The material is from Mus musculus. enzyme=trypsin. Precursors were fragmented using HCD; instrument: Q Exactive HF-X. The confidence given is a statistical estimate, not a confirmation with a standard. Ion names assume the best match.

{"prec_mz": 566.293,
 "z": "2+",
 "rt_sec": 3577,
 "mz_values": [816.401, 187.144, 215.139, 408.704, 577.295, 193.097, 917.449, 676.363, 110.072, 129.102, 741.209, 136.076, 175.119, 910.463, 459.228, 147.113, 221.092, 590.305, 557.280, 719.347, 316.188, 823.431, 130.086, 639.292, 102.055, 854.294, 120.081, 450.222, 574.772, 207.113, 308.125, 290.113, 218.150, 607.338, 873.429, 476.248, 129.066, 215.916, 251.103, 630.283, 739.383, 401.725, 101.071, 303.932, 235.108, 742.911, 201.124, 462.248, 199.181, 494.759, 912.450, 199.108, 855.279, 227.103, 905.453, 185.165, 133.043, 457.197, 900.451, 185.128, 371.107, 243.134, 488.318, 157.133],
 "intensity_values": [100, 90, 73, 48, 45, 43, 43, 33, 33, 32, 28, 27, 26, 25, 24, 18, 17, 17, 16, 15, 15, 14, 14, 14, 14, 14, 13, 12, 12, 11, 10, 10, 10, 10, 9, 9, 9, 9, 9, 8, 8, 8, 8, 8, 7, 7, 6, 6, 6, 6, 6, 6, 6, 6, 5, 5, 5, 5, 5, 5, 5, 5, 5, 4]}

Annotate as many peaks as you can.
y1 +R = 175.119; y3 +WT = 462.248; y4 +Q = 590.305; y5 +E = 719.347; y6 +P = 816.401; y6(2+) = 408.704; y7 +T = 917.449; y7(2+) = 459.228; b2 +TL = 215.139; b3 +T = 316.188; y7-18(2+) = 450.222; a2 = 187.144; int(TP) = 199.108; int(PE) = 227.103; immonium Q = 101.071; immonium E = 102.055

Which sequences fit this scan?
TLTPEQWTR
Probability correct: 0.99
Other possibilities: none close
Apparently also in the isolation window: GYSFVTTAER/2 at m/z 565.78, with b2 = 221.092; b3 = 308.125; y4 = 476.248; y5 = 577.295; y6 = 676.363; y7 = 823.431; y8 = 910.463